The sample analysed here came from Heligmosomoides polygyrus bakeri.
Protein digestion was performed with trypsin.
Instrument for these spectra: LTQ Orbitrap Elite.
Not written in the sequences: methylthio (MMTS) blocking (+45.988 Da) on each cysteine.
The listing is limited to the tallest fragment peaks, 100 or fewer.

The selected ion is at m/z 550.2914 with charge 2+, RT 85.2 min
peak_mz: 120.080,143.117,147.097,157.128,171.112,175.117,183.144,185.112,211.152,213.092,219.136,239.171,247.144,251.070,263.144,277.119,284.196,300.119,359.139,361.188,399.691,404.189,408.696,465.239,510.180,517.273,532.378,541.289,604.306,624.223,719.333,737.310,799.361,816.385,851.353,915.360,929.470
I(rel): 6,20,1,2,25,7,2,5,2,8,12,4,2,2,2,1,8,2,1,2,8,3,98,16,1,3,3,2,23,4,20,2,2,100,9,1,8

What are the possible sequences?
GILPDSLNDR
Probability: 99%

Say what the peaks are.
a2 = 143.117; b2 = 171.112; y1 = 175.117; b3 = 284.196; int(PDS) = 300.119; y7-H2O^2+ = 399.691; y3 = 404.189; y7^2+ = 408.696; y8^2+ = 465.239; y4 = 517.273; precursor-H2O^2+ = 541.289; y5 = 604.306; y6 = 719.333; y7-NH3 = 799.361; y7 = 816.385; y8 = 929.470

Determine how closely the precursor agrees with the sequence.
The calculated value is m/z 550.2907, and the resulting error is +1.2 ppm.

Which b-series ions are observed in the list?
b2 and b3.

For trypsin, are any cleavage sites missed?
None.

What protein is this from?
Carboxylic ester hydrolase (ACE-3, F6LW95), residues 324 to 333.